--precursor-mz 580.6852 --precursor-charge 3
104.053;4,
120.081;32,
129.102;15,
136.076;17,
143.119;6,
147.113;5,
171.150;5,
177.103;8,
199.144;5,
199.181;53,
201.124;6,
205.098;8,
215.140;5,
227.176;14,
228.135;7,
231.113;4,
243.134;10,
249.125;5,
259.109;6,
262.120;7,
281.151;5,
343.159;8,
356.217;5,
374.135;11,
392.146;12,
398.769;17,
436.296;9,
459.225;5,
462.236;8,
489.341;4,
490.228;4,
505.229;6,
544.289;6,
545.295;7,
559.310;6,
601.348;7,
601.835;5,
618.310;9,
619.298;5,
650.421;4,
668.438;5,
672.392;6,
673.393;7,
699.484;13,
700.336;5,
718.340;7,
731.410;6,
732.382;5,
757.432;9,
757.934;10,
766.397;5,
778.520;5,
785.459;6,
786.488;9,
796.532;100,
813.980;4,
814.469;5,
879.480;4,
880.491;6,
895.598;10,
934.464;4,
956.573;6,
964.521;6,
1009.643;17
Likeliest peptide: IIEFDINVPPLKTLK
Confidence: confident
PTMs: none; Elemental formula: C83H138N18O22; Precursor mass error: +6.0 ppm; Intensity explained: 64%; Protein: ATP/GTP-binding site motif A (P-loop):PUA domain:Queuine/other tRNA-ribosyltransferase:Uncharacterized domain 2 (MMP1595, Q6LWV9); Residues: 28-42
Peak labels:
y1: 147.113
y4: 489.341
y6: 699.484
y7: 796.532
y7(2+): 398.769
y8: 895.598
y9: 1009.643
y13(2+): 757.432
y14(2+): 813.980
b2: 227.176
b3: 356.217
b5: 618.310
b6: 731.410
y1-H2O: 129.102
y7-H2O: 778.520
a2: 199.181
internal-TL: 215.140
internal-IN: 228.135
internal-IE: 243.134
internal-EFD-H2O: 374.135
internal-EFD: 392.146
internal-PPLK: 436.296
internal-FDIN: 490.228
internal-IEFD: 505.229
internal-PPLKTL: 650.421
imm(F): 120.081
y13(2+) M+1: 757.934

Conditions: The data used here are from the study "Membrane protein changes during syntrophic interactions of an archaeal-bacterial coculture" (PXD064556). Species listed for the study: Nitratidesulfovibrio vulgaris str. Hildenborough and Methanococcus maripaludis S2. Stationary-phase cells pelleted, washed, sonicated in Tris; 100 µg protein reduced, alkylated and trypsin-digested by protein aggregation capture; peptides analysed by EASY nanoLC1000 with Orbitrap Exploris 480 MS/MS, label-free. Conditions of this sample: treatment: monoculture; material: whole cells; medium: CCMA medium, anaerobic, 37 °C; time: stationary phase. The enzyme used for digestion was trypsin. Note that the data were acquired on Orbitrap Exploris 480 with HCD fragmentation.